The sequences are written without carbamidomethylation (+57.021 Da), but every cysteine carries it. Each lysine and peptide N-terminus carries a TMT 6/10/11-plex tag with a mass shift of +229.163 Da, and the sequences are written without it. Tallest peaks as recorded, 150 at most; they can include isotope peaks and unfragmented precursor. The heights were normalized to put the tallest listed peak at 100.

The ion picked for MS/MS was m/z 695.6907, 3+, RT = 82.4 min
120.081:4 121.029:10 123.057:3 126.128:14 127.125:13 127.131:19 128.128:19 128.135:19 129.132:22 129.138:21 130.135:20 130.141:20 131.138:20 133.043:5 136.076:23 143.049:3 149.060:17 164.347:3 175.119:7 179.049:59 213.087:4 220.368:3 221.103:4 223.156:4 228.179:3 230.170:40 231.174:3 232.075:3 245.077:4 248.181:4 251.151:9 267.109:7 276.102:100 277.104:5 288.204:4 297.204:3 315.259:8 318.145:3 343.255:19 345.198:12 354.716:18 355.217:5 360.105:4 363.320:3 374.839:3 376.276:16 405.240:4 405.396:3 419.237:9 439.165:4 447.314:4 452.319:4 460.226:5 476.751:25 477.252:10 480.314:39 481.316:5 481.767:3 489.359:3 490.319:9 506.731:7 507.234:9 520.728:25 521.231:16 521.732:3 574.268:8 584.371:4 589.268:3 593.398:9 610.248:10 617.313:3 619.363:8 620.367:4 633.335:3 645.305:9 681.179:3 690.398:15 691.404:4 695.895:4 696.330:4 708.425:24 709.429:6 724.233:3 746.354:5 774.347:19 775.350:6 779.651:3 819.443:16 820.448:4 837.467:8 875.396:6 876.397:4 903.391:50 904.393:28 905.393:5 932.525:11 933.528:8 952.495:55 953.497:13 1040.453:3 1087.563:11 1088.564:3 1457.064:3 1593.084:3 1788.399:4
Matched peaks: 376.276 (y1 +K) | 490.319 (y2 +N) | 619.363 (y3 +E) | 690.398 (y4 +A) | 819.443 (y5 +E) | 932.525 (y6 +L) | 345.198 (b1 +N[+0.9840]) | 460.226 (b2 +D) | 574.268 (b3 +N) | 645.305 (b4 +A) | 774.347 (b5 +E) | 903.391 (b6 +E) | 1040.453 (b7 +H) | 520.728 (b7^2) | 617.313 (a4) | 746.354 (a5) | 875.396 (a6) | 230.170 (intact tag) | 126.128 (reporter ion) | 127.125 (reporter ion) | 127.131 (reporter ion) | 128.128 (reporter ion) | 128.135 (reporter ion) | 129.132 (reporter ion) | 129.138 (reporter ion) | 130.135 (reporter ion) | 130.141 (reporter ion) | 131.138 (reporter ion) | 231.174 (intact tag M+1) | 521.231 (b7^2 M+1) | 521.732 (b7^2 M+2) | 620.367 (y3 M+1) | 691.404 (y4 M+1) | 775.350 (b5 M+1) | 820.448 (y5 M+1) | 876.397 (a6 M+1) | 904.393 (b6 M+1) | 905.393 (b6 M+2) | 933.528 (y6 M+1)
Proposed peptide: N[+0.9840]DNAEEHLLEAENK [high, 99%]
Formula: C82[13C]8H143N21[15N]2O33
Mass error: +3.6 ppm
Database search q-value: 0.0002
Observed mass: 2084.050 Da

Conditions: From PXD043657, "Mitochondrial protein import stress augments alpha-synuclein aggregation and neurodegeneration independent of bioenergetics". In terms of species, the sample is from Mus musculus. Sample details: material: spinal cord, Triton X-100 insoluble fraction; extract: 0.5% Triton X-100 insoluble fraction. Peptides were produced with trypsin as the protease. The instrument used was Orbitrap Fusion Lumos.